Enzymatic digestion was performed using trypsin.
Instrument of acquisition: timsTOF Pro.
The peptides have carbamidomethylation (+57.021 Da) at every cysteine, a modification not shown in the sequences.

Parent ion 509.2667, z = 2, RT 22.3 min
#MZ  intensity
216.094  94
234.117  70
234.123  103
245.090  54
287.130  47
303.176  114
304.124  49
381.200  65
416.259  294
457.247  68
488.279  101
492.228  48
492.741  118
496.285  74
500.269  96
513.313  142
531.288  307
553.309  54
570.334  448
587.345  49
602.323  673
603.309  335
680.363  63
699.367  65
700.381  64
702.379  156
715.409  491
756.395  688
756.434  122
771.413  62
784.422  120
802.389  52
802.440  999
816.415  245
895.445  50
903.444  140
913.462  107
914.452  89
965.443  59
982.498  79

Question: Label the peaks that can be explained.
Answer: [(416.26, "y4"), (531.29, "y5"), (602.32, "y6"), (715.41, "y7"), (802.44, "y8"), (216.09, "b2"), (784.42, "y8-H2O"), (913.46, "y9-NH3"), (500.27, "p-H2O²⁺")]

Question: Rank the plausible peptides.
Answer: SQSLADAVAR
Conf.: 0.99

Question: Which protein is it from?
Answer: N5-carboxyaminoimidazole ribonucleotide synthase (purK, A0A0H3CBG8), residues 132 to 141.

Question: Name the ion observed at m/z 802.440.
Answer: The peak at m/z 802.440 belongs to y8, i.e. the last 8 residues (SLADAVAR), charge 1+.